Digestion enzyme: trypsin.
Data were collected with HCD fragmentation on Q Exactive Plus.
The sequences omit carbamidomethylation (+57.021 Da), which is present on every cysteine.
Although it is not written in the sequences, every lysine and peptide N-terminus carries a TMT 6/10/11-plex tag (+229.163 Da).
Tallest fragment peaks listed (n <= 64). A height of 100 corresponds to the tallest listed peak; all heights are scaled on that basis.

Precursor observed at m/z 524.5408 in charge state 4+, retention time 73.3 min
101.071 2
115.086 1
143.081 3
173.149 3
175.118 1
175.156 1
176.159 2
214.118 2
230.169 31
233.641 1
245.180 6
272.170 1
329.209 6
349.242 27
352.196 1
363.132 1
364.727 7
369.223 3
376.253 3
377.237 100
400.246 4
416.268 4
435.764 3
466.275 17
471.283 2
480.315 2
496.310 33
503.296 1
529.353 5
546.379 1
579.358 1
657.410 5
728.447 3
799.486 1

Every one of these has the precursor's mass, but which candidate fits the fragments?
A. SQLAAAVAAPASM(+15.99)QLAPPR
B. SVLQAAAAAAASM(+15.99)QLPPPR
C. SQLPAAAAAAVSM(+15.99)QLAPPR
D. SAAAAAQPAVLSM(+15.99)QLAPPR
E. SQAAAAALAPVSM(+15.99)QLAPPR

B, peptide SVLQAAAAAAASM(+15.99)QLPPPR.

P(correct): 99%
Fragment assignments:
101.071 imm Q
175.118 y1
230.169 whole tag
233.641 y4++
272.170 y2
352.196 y3-NH3
369.223 y3
416.268 b2
466.275 y4
529.353 b3
579.358 y5
657.410 b4
728.447 b5
799.486 b6